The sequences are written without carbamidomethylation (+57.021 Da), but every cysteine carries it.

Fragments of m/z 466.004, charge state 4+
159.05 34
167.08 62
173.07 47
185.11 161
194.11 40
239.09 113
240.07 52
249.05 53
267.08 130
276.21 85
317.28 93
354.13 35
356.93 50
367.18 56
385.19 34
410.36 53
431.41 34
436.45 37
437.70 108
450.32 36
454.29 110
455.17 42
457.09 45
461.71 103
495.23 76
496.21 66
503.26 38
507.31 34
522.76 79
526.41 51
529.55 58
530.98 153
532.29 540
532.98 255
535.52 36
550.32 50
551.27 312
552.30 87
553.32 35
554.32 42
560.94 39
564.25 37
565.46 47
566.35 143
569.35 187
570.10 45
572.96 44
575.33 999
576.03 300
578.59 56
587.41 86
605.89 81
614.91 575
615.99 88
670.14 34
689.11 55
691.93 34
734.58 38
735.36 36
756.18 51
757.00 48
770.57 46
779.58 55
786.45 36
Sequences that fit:
- HESLR[Label:13C(6)15N(4)]PAAGQSR[Label:13C(6)15N(4)]PPTAR[Label:13C(6)15N(4)] (99%)
PTMs: a heavy SILAC label on R5, a heavy SILAC label on R12 and a heavy SILAC label on R17
Theoretical neutral mass: 1859.9857 Da
Intensity explained: 58%
Backbone bonds with an ion: 9 of 16
Protein: DCC-interacting protein 13-alpha (APPL1, Q9UKG1)
Location: 408-424
Taxon: Homo sapiens
Residues the ladder does not order: L4-R5, A8-R12, P14-A16
What each peak is: 185.11 (y1), 454.29 (y4), 551.27 (y5), 276.21 (y5²⁺), 530.98 (y10²⁺), 566.35 (y11²⁺), 614.91 (y12²⁺), 532.29 (y15³⁺), 575.33 (y16³⁺), 267.08 (b2), 354.13 (b3), 317.28 (b5²⁺), 437.70 (b12³⁺), 786.45 (y7-H2O), 605.89 (y12-H2O²⁺), 239.09 (a2 or y2-NH3), 461.71 (precursor-H2O⁴⁺), 455.17 (y4 isotope), 552.30 (y5 isotope)

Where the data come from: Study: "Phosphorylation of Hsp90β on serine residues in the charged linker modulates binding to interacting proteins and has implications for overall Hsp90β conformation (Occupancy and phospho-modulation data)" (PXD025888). Species: Homo sapiens. Data acquired on Orbitrap Fusion. The fragment scans are low resolution (about ±0.5 m/z).